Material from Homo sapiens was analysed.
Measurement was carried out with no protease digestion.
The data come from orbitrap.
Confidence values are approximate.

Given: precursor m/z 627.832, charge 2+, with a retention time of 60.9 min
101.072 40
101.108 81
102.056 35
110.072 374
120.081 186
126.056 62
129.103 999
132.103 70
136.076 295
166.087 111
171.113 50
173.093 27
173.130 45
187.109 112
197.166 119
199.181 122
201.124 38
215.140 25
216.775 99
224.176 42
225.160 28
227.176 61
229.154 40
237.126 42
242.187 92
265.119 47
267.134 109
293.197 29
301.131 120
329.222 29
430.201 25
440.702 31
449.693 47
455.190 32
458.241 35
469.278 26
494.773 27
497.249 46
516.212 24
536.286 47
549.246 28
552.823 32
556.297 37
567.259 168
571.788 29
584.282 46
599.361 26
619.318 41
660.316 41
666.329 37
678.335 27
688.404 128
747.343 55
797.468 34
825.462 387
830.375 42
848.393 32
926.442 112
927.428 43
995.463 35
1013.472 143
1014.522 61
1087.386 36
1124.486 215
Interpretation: KLSPYVHYTF
How sure: near certain
Could also be: none
Mods: none; Elemental formula: C62H87N13O15; Calculated mass: 1253.6445 Da; Matched intensity: 51%; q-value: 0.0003; Protein match: Neural cell adhesion molecule L1 (L1CAM, P32004); Protein positions: 678-687; Organism: Homo sapiens; Residues the ladder does not order: K1-L2, P4-Y5
Peak annotations: 101.108: a1 | 110.072: imm H | 120.081: imm F | 136.076: imm Y | 166.087: y1 | 173.130: LS-28 internal | 201.124: LS internal | 224.176: b2-18 | 225.160: b2-17 | 237.126: YT-28 internal | 242.187: b2 | 265.119: YT internal | 267.134: y2 | 301.131: HY internal | 329.222: b3 | 430.201: y3 | 494.773: b8(2+) | 497.249: PYVH internal | 536.286: b9-18(2+) | 549.246: y4-18 | 567.259: y4 | 619.318: precursor-17(2+) | 660.316: PYVHY internal | 666.329: y5 | 688.404: b6 | 797.468: a7 | 825.462: b7 | 926.442: y7 | 995.463: y8-18 | 1013.472: y8